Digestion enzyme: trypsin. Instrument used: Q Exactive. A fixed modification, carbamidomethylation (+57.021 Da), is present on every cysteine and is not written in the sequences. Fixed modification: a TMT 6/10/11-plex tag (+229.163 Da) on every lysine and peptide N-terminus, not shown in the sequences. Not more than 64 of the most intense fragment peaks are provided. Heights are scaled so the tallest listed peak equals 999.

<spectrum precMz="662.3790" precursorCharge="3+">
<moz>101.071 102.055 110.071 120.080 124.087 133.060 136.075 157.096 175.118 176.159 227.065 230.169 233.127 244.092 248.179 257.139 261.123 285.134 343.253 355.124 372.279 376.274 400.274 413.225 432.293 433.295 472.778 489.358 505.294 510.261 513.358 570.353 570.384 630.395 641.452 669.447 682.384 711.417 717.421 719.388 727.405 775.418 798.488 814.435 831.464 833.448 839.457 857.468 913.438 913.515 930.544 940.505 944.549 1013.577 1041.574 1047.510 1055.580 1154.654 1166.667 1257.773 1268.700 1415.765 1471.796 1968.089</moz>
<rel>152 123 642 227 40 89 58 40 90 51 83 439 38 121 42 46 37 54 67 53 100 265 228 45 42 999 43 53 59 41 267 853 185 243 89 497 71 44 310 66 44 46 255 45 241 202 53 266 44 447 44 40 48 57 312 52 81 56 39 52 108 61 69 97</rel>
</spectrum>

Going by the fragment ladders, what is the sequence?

The precursor m/z of 662.3790 at charge 3+ translates to a neutral mass of 1984.115 Da.

Reading the y ions from the C-terminus, with water plus a proton (19.018) as the start:
y1 376.274: +357.256 = K(+229.16)
y2 433.295: +57.021 = G
y3 570.353: +137.058 = H
y4 717.421: +147.068 = F
y5 831.464: +114.043 = N
y6 944.549: +113.085 = L/I
From the last y ion up to MH+: 1040.57 = unidentified residues

b series | from N-terminus | start H+ (1.007):
b2 400.274: +399.267 = a gap that could be A + V, or G + L/I, after taking off the terminal +229.16
b3 513.358: +113.084 = L/I
b4 570.384: +57.026 = G
b5 669.447: +99.063 = V
b6 798.488: +129.041 = E
b7 913.515: +115.027 = D
b8 1041.574: +128.059 = Q
b9 1154.654: +113.080 = L/I
b10 1268.700: +114.046 = N
b11 1415.765: +147.065 = F
What remains between the final b ion and the whole peptide (MH+, less water)? 551.35 = unidentified residues

These singly charged ions give only part of the sequence: [399.267 Da]LGVEDQLNFHGK. I and L are not distinguished.

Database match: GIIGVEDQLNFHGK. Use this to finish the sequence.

The gap of 399.267 is (tmt)-GI, calculated 399.268.
Total: 1984.115 Da calculated, 1984.115 Da from the precursor.

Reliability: 0.99
Annotation:
* 376.274 = y1+ +K
* 433.295 = y2+ +G
* 570.353 = y3+ +H
* 717.421 = y4+ +F
* 831.464 = y5+ +N
* 944.549 = y6+ +L
* 472.778 = y6++
* 400.274 = b2+ +GI
* 513.358 = b3+ +I
* 570.384 = b4+ +G
* 669.447 = b5+ +V
* 798.488 = b6+ +E
* 913.515 = b7+ +D
* 1041.574 = b8+ +Q
* 1154.654 = b9+ +L
* 1268.700 = b10+ +N
* 1415.765 = b11+ +F
* 814.435 = y5-NH3+
* 1055.580 = y7-NH3+
* 372.279 = a2+
* 641.452 = a5+
* 1013.577 = a8+
* 157.096 = int. GV
* 244.092 = int. DQ
* 257.139 = int. FH-CO
* 285.134 = int. FH
* 101.071 = Imm-Q
* 102.055 = Imm-E
* 110.071 = Imm-H
* 120.080 = Imm-F
* 230.169 = tag ion